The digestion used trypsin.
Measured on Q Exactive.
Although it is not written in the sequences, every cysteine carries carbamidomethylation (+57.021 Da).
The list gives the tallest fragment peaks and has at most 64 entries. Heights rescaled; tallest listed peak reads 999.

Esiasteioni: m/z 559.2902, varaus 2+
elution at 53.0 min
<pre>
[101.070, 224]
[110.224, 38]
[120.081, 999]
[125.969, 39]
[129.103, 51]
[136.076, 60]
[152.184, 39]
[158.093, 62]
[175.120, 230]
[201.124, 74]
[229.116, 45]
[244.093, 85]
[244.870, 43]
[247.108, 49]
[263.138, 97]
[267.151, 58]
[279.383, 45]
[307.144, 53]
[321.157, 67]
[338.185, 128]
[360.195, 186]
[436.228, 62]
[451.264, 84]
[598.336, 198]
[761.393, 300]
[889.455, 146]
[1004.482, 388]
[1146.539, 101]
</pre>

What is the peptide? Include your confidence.
IDQYFLYR
Estimated probability: 0.99

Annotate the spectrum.
Imm-Q	101.070
Imm-F	120.081
Imm-Y	136.076
y1-17	158.093
y1	175.120
a2	201.124
b2	229.116
int DQ	244.093
y2-17	321.157
y2	338.185
y3	451.264
y4	598.336
y5	761.393
y6	889.455
y7	1004.482

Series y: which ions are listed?
y1, y2, y3, y4, y5, y6 and y7.